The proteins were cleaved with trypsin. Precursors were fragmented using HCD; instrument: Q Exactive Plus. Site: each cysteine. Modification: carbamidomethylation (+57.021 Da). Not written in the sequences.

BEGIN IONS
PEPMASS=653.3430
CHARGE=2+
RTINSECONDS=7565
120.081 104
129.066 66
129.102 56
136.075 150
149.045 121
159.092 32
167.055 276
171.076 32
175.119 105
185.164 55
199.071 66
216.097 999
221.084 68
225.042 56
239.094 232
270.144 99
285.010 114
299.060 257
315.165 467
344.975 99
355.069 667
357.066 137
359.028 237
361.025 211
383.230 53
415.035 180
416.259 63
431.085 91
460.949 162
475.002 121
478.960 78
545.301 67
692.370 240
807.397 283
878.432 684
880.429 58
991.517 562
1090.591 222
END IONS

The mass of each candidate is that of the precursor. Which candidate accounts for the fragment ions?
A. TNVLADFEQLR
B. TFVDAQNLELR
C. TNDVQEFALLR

Answer: A
b and y ions that find a matching peak: 10 for A, 1 for B and 3 for C.

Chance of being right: 99%
Peaks accounted for:
  120.081 immonium F
  175.119 y1
  199.071 b2-NH3
  216.097 b2
  315.165 b3
  416.259 y3
  545.301 y4
  692.370 y5
  807.397 y6
  878.432 y7
  991.517 y8
  1090.591 y9